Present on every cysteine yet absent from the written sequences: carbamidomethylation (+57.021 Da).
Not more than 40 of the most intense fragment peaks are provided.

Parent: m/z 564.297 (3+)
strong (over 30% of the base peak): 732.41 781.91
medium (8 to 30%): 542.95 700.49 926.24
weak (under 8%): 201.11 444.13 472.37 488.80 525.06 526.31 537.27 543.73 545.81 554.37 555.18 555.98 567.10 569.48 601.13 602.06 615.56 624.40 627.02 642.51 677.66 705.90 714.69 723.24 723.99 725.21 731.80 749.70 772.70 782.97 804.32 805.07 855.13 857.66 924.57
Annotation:
- 444.13: y4
- 488.80: y13^3+
- 537.27: b5-17
- 554.37: b5
- 569.48: y10^2+
- 627.02: y11^2+
- 700.49: a7
- 732.41: y13^2+
- 781.91: y14^2+
Likeliest peptide: KVPNDSSEKM[+15.9949]DALLK
Estimated probability: 99%
Mods: oxidation on M10 | Monoisotopic mass: 1689.8607 Da | From protein: PTS system mannose-specific EIIAB component (C8U37_10881, A0A2T5IL11) | Location: 305-319 | Taxon: Trichococcus patagoniensis | Precursor neutral mass: 1689.869 Da | Order taken from the database: P3-N4, S6-D11, A12-K15

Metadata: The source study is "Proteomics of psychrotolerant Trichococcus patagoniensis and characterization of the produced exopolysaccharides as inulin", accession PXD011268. The origin of the sample is Trichococcus patagoniensis. Sample conditions: strain: DSM 18806T; material: cells; treatment: growth at 30 °C; extract: French press lysate, in-gel tryptic digest; fraction: gel slice c. Proteins were proteolysed with trypsin. Acquisition: CID on LTQ Orbitrap. Fragment m/z values are accurate only to about 0.5.